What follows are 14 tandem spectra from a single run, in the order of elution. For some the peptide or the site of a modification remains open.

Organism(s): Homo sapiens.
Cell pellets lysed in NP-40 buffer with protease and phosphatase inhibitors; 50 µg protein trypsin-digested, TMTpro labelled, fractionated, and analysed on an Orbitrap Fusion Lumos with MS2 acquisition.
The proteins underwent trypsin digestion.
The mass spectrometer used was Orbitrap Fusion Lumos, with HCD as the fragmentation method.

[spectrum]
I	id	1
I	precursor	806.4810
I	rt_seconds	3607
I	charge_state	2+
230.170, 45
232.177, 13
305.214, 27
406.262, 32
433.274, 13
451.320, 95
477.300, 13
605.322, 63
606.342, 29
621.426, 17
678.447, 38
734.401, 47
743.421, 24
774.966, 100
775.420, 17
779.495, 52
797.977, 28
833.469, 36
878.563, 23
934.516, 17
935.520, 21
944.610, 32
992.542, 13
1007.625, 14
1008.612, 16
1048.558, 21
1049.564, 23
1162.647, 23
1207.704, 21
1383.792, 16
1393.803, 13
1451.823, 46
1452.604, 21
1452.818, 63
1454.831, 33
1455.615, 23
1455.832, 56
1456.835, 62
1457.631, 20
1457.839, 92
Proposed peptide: (+304.21)-TAEQVTGGIK(+304.21)
Match probability: 0.99
PTMs: a TMTpro tag on the N-terminus and a TMTpro tag on K10 | Molecular formula: C58[13C]14H124N14[15N]4O22 | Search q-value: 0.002 | Neutral mass: 1610.947 Da
Peak assignments:
451.320 y1
621.426 y3
678.447 y4
779.495 y5
878.563 y6
406.262 b1
477.300 b2
606.342 b3
734.401 b4
833.469 b5
934.516 b6
1048.558 b8
305.214 tag ion
935.520 b6 M+1
1049.564 b8 M+1

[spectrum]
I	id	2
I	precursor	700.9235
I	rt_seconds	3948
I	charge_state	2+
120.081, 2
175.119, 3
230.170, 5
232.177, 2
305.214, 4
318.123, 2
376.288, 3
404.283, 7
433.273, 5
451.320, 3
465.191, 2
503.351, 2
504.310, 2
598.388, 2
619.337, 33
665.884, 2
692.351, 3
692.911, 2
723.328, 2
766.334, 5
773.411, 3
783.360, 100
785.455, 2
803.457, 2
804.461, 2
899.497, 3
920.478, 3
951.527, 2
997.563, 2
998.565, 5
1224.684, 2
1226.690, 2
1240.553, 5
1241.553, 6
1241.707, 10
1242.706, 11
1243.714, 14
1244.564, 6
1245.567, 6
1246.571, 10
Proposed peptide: (+304.21)-VVNGEFK(+304.21)
Match probability: 0.40
Neutral mass: 1399.832 Da
Peak assignments:
451.320 y1
598.388 y2
997.563 y6
404.283 b1
503.351 b2
803.457 b5
376.288 a1
120.081 immonium F
305.214 tag ion

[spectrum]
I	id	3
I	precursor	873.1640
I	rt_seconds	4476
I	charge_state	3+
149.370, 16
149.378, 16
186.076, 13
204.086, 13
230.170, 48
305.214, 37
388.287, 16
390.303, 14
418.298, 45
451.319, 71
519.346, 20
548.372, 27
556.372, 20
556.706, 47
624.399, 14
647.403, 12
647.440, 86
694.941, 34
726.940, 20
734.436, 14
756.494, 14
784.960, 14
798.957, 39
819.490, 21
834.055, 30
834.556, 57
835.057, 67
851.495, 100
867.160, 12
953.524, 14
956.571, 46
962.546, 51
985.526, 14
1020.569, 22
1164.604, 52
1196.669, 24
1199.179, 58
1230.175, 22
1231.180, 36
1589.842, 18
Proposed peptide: (+304.21)-LTQSLDSDK(+304.21)PM(+15.99)EPVK(+304.21) isolated at M+1
Match probability: 0.98
PTMs: a TMTpro tag on the N-terminus, a TMTpro tag on K9, oxidation on M11 and a TMTpro tag on K15 | Molecular formula: C96[13C]21H197N21[15N]6O36S | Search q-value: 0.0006 | Neutral mass: 2616.470 Da (M+1 peak)
Peak assignments:
451.319 y1
647.440 y3
1020.569 y6
726.940 y7(2+)
418.298 b1
519.346 b2
647.403 b3
734.436 b4
962.546 b6
1164.604 b8
798.957 b9(2+)
985.526 b12(2+)
956.571 y6-CH4SO
694.941 y7-CH4SO(2+)
390.303 a1
851.495 precursor-CH4SO(3+)
867.160 precursor-NH3(3+)
305.214 tag ion

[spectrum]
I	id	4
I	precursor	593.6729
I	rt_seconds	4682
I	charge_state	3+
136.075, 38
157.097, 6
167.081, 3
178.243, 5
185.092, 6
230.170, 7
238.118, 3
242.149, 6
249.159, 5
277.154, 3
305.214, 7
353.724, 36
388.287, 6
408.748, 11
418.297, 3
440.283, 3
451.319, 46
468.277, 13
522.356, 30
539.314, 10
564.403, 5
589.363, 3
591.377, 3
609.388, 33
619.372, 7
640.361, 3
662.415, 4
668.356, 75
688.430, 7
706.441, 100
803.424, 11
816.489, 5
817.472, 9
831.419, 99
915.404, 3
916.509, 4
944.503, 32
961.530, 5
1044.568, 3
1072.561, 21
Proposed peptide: (+304.21)-YAEYLQPSAK(+304.21) isolated at M+1
Match probability: 0.99
PTMs: a TMTpro tag on the N-terminus and a TMTpro tag on K10 | Molecular formula: C70[13C]14H130N14[15N]4O23 | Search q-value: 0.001 | Neutral mass: 1777.997 Da (M+1 peak)
Peak assignments:
451.319 y1
522.356 y2
609.388 y3
706.441 y4
353.724 y4(2+)
468.277 b1
539.314 b2
668.356 b3
831.419 b4
944.503 b5
1072.561 b6
591.377 y3-H2O
688.430 y4-H2O
816.489 y5-H2O
817.472 y5-NH3
408.748 y5-H2O(2+)
440.283 a1
640.361 a3
803.424 a4
916.509 a5
1044.568 a6
157.097 internal PS-CO
167.081 internal PS-H2O
185.092 internal PS
242.149 internal LQ
249.159 internal YL-CO
277.154 internal YL
136.075 immonium Y
305.214 tag ion

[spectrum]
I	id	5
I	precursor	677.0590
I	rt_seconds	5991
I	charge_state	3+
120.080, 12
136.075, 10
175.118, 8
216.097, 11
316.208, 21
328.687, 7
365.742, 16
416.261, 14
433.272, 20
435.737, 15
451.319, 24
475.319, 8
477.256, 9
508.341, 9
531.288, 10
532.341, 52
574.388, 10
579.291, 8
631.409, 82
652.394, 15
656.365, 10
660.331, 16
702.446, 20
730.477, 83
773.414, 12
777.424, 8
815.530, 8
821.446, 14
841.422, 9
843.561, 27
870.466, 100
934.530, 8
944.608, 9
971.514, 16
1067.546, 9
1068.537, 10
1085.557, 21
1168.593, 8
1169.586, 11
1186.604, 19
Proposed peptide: (+304.21)-QVVVLTNTPLEDQLR
Match probability: 0.99
PTMs: a TMTpro tag on the N-terminus | Molecular formula: C83[13C]7H154N22[15N]2O28 | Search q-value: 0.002 | Neutral mass: 2028.155 Da
Peak assignments:
175.118 y1
416.261 y3
531.288 y4
660.331 y5
773.414 y6
870.466 y7
435.737 y7(2+)
971.514 y8
1085.557 y9
1186.604 y10
433.272 b1
532.341 b2
631.409 b3
730.477 b4
843.561 b5
944.608 b6
477.256 y8-H2O(2+)
1067.546 y9-H2O
1068.537 y9-NH3
1168.593 y10-H2O
1169.586 y10-NH3
216.097 internal TN

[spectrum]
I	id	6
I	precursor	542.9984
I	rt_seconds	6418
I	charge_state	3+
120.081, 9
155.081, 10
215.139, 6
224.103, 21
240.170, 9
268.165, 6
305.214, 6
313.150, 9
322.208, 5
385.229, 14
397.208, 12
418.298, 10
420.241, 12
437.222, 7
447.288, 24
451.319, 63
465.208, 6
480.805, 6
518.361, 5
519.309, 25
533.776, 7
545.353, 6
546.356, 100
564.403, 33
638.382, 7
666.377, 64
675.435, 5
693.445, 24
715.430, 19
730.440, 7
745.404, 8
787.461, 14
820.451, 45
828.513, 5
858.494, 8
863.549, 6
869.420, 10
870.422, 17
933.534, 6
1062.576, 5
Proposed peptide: (+304.21)-DVFPGIELK(+304.21) isolated at M+1
Match probability: 0.99
PTMs: a TMTpro tag on the N-terminus and a TMTpro tag on K9 | Molecular formula: C64[13C]14H126N12[15N]4O20 | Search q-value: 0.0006 | Neutral mass: 1625.973 Da (M+1 peak)
Peak assignments:
451.319 y1
564.403 y2
693.445 y3
863.549 y5
480.805 y6(2+)
420.241 b1
519.309 b2
666.377 b3
820.451 b5
933.534 b6
1062.576 b7
675.435 y3-H2O
638.382 a3
155.081 internal PG
268.165 internal PGI
397.208 internal PGIE
120.081 immonium F
305.214 tag ion

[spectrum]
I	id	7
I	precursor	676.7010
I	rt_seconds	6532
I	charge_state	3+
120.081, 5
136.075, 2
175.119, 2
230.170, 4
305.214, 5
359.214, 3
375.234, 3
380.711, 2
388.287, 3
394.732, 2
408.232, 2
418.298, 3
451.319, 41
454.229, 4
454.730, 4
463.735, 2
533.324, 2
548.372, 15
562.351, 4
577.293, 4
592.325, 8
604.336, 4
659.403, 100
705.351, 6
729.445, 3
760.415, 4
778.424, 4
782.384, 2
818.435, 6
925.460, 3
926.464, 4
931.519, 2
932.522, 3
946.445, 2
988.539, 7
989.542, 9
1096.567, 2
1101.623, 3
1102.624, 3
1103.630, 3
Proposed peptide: (+304.21)-GSLDTM(+15.99)LGLLQSDLSR isolated at M+2
Match probability: 0.99
PTMs: a TMTpro tag on the N-terminus and oxidation on M6 | Molecular formula: C79[13C]7H149N21[15N]2O30S | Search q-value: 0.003 | Neutral mass: 2027.081 Da (M+2 peak)
Peak assignments:
175.119 y1
375.234 y3
577.293 y5
705.351 y6
818.435 y7
931.519 y8
988.539 y9
1101.623 y10
562.351 b3
778.424 b5
925.460 b6
760.415 b5-H2O
305.214 tag ion
926.464 b6 M+1
932.522 y8 M+1
989.542 y9 M+1
1102.624 y10 M+1
1103.630 y10 M+2

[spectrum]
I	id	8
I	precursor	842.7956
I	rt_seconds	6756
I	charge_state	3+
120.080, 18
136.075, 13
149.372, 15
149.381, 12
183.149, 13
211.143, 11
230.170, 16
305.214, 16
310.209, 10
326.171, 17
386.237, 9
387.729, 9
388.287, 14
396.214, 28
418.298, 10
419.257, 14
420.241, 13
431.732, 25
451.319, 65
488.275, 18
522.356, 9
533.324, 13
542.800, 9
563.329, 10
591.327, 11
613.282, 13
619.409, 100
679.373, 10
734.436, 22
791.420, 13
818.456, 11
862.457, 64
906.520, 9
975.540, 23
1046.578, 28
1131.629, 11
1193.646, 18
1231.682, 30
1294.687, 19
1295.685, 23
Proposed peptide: (+304.21)-DISNGALAFTPLDTADPAK(+304.21) isolated at M+1
Match probability: 0.99
PTMs: a TMTpro tag on the N-terminus and a TMTpro tag on K19 | Molecular formula: C100[13C]14H183N23[15N]4O36 | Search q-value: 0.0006 | Neutral mass: 2525.365 Da (M+1 peak)
Peak assignments:
451.319 y1
522.356 y2
619.409 y3
310.209 y3(2+)
734.436 y4
906.520 y6
1231.682 y9
420.241 b1
533.324 b2
791.420 b5
862.457 b6
975.540 b7
1046.578 b8
1193.646 b9
1294.687 b10
183.149 internal PL-CO
211.143 internal PL
326.171 internal PLD
613.282 internal PLDTAD
120.080 immonium F
305.214 tag ion
1295.685 b10 M+1

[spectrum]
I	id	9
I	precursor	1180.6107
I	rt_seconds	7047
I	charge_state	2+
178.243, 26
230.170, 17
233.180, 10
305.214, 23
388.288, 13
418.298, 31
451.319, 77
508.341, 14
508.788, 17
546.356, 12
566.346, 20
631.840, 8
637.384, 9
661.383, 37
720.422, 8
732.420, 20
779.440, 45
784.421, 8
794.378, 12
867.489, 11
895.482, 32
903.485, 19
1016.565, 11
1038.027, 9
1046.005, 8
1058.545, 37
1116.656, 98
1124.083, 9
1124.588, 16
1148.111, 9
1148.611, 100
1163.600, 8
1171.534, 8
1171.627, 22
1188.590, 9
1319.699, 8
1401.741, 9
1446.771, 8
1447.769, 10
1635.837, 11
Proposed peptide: (+304.21)-LQDAYYIFQEM(+15.99)ADK(+304.21) isolated at M+1
Match probability: 0.99
PTMs: a TMTpro tag on the N-terminus, oxidation on M11 and a TMTpro tag on K14 | Molecular formula: C95[13C]14H165N19[15N]4O32S | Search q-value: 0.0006 | Neutral mass: 2359.207 Da (M+1 peak)
Peak assignments:
451.319 y1
566.346 y2
637.384 y3
784.421 y4
1188.590 y7
418.298 b1
546.356 b2
661.383 b3
732.420 b4
895.482 b5
1058.545 b6
1171.627 b7
720.422 y4-CH4SO
1124.588 y7-CH4SO
867.489 a5
1148.111 precursor-CH4SO(2+)
305.214 tag ion
1148.611 precursor-CH4SO(2+) M+1

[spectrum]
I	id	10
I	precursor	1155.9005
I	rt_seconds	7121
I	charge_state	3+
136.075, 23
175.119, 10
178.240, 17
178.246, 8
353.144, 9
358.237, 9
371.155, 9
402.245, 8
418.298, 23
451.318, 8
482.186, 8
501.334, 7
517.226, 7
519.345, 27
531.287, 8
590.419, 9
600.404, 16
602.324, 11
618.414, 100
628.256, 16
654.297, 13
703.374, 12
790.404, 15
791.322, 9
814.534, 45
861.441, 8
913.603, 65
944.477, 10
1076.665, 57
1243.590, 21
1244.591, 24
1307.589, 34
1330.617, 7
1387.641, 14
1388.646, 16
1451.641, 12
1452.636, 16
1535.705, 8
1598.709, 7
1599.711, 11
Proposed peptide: (+304.21)-LTVPVVYPDGTEQYFGSPSDM(+15.99)ASTAENIR isolated at M+1
Match probability: 0.95
PTMs: a TMTpro tag on the N-terminus and oxidation on M21 | Molecular formula: C146[13C]7H235N35[15N]2O52S | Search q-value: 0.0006 | Neutral mass: 3464.680 Da (M+1 peak)
Peak assignments:
175.119 y1
402.245 y3
531.287 y4
602.324 y5
703.374 y6
790.404 y7
861.441 y8
1307.589 y12
654.297 y12(2+)
1451.641 y14
1598.709 y15
418.298 b1
519.345 b2
618.414 b3
814.534 b5
913.603 b6
1076.665 b7
944.477 y9-CH4SO
1243.590 y12-CH4SO
1330.617 y13-CH4SO
1387.641 y14-CH4SO
501.334 b2-H2O
600.404 b3-H2O
590.419 a3
371.155 internal PDGT
628.256 internal PDGTEQ
136.075 immonium Y
1244.591 y12-CH4SO M+1
1388.646 y14-CH4SO M+1
1452.636 y14 M+1
1599.711 y15 M+1

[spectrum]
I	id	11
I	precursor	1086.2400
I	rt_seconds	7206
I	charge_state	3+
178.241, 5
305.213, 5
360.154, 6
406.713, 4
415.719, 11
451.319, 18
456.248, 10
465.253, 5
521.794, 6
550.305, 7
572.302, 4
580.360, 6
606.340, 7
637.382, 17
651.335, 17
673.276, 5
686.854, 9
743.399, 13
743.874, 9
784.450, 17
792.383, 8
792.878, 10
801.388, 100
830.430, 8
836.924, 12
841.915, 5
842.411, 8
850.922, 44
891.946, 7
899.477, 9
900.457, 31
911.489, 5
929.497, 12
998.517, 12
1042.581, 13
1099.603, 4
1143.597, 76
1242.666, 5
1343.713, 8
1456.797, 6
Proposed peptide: (+304.21)-ETAHSVLGSDANDVVITVPFDFGEK(+304.21) isolated at M+1
Match probability: 0.99
PTMs: a TMTpro tag on the N-terminus and a TMTpro tag on K25 | Molecular formula: C133[13C]14H229N31[15N]4O47 | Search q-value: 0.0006 | Neutral mass: 3255.698 Da (M+1 peak)
Peak assignments:
451.319 y1
580.360 y2
637.382 y3
784.450 y4
899.477 y5
1143.597 y7
572.302 y7(2+)
1242.666 y8
1343.713 y9
1456.797 y10
606.340 b3
743.399 b4
830.430 b5
415.719 b5(2+)
929.497 b6
465.253 b6(2+)
1042.581 b7
521.794 b7(2+)
1099.603 b8
550.305 b8(2+)
651.335 b10(2+)
686.854 b11(2+)
743.874 b12(2+)
801.388 b13(2+)
850.922 b14(2+)
900.457 b15(2+)
406.713 b5-H2O(2+)
911.489 b6-H2O
456.248 b6-H2O(2+)
792.383 b13-H2O(2+)
792.878 b13-NH3(2+)
841.915 b14-H2O(2+)
842.411 b14-NH3(2+)
891.946 b15-NH3(2+)
998.517 b17-H2O(2+)
360.154 internal PFD
305.213 tag ion

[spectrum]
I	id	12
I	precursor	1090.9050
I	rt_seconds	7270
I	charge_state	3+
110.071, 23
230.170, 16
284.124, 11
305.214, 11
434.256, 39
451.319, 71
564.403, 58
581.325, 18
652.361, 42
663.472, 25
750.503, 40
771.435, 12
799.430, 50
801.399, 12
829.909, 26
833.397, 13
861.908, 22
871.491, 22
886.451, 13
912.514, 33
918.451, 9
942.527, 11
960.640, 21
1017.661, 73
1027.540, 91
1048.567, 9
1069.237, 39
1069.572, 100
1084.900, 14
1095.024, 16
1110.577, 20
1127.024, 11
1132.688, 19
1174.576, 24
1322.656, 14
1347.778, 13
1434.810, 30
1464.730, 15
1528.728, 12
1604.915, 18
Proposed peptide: (+304.21)-EFAFIDM(+15.99)PDAAHGISSQDGPLSVLK(+304.21) isolated at M+1
Match probability: 0.99
PTMs: a TMTpro tag on the N-terminus, oxidation on M7 and a TMTpro tag on K25 | Molecular formula: C134[13C]14H231N31[15N]4O45S | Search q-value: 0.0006 | Neutral mass: 3269.693 Da (M+1 peak)
Peak assignments:
451.319 y1
564.403 y2
663.472 y3
750.503 y4
960.640 y6
1017.661 y7
1132.688 y8
1347.778 y10
1434.810 y11
1604.915 y13
871.491 y14(2+)
942.527 y16(2+)
1048.567 y18(2+)
434.256 b1
581.325 b2
652.361 b3
799.430 b4
912.514 b5
1027.540 b6
1174.576 b7
1528.728 b11
833.397 b12(2+)
861.908 b13(2+)
918.451 b14(2+)
1127.024 b18(2+)
1110.577 b7-CH4SO
1322.656 b9-CH4SO
1464.730 b11-CH4SO
771.435 a4
1069.237 precursor-CH4SO(3+)
1084.900 precursor-NH3(3+)
284.124 internal PDA
110.071 immonium H
305.214 tag ion
1069.572 precursor-CH4SO(3+) M+1

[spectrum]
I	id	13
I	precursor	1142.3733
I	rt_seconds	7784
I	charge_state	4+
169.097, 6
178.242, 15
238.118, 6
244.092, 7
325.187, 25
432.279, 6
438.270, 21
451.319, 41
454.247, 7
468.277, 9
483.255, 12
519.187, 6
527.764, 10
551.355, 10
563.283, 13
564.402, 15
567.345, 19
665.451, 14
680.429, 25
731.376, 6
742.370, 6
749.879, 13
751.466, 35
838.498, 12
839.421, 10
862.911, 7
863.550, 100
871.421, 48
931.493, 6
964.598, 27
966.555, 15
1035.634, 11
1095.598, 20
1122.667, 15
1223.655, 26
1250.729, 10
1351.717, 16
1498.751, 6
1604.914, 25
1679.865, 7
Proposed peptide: (+304.21)-YVLASQEQQM(+15.99)NEIVTIDQPVQIIPASVQSATPTTIK(+304.21) isolated at M+1
Match probability: 0.98
PTMs: a TMTpro tag on the N-terminus, oxidation on M10 and a TMTpro tag on K36 | Molecular formula: C189[13C]14H336N46[15N]4O65S | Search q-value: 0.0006 | Neutral mass: 4565.464 Da (M+1 peak)
Peak assignments:
451.319 y1
564.402 y2
665.451 y3
863.550 y5
432.279 y5(2+)
964.598 y6
1035.634 y7
1122.667 y8
1250.729 y9
1604.914 y13
468.277 b1
567.345 b2
680.429 b3
751.466 b4
838.498 b5
966.555 b6
1095.598 b7
1223.655 b8
1351.717 b9
1498.751 b10
169.097 internal PA
244.092 internal NE
325.187 internal QPV
438.270 internal PVQI
483.255 internal PASVQ
519.187 internal QM(+15.99)NE
551.355 internal PVQII

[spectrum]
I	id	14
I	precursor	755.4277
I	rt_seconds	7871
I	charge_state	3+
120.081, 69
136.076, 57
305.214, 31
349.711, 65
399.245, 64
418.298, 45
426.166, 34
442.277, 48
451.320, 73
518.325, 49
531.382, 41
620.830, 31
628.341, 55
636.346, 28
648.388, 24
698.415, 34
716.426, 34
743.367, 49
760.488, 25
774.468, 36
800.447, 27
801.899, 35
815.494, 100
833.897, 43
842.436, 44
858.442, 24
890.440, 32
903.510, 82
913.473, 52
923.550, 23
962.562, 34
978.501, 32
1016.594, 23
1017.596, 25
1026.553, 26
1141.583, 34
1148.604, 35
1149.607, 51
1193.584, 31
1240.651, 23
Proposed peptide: (+304.21)-LLAGDEIVGINDIGLSGFR isolated at M+1
Match probability: 0.90
PTMs: a TMTpro tag on the N-terminus | Molecular formula: C95[13C]7H168N24[15N]2O31 | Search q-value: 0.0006 | Neutral mass: 2263.261 Da (M+1 peak)
Peak assignments:
636.346 y6
978.501 y9
1148.604 y11
418.298 b1
531.382 b2
774.468 b5
903.510 b6
1016.594 b7
120.081 immonium F
305.214 tag ion
1017.596 b7 M+1
1149.607 y11 M+1